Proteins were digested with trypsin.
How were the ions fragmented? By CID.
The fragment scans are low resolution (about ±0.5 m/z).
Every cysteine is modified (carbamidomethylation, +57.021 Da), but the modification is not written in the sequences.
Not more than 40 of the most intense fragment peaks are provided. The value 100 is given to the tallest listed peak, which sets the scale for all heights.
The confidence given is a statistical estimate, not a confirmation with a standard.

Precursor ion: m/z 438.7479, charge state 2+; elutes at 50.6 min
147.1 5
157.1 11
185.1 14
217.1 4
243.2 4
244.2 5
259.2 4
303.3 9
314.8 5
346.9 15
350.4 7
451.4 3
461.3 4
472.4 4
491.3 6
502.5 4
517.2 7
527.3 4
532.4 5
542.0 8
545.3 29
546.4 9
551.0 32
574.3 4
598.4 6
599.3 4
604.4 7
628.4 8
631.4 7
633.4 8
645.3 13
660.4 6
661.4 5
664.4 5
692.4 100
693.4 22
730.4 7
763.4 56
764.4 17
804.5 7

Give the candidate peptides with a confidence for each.
IAM[Oxidation]ELGVK
Chance of being right: 99%

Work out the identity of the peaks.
[(147.1, "y1+"), (303.3, "y3+"), (545.3, "y5+"), (692.4, "y6+"), (346.9, "y6++"), (763.4, "y7+"), (185.1, "b2+"), (461.3, "b4+"), (574.3, "b5+"), (631.4, "b6+"), (730.4, "b7+"), (527.3, "y5-H2O+"), (157.1, "a2+"), (546.4, "y5+ isotope"), (693.4, "y6+ isotope"), (764.4, "y7+ isotope")]

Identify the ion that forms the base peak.
At m/z 692.4: y6+, corresponding to the last 6 residues (MELGVK), charge 1+.

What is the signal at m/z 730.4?
m/z 730.4 is b7+: the first 7 residues (IAMELGV), charge 1+.

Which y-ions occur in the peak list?
y1, y3, y5, y6 and y7.

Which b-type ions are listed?
b2, b4, b5, b6 and b7.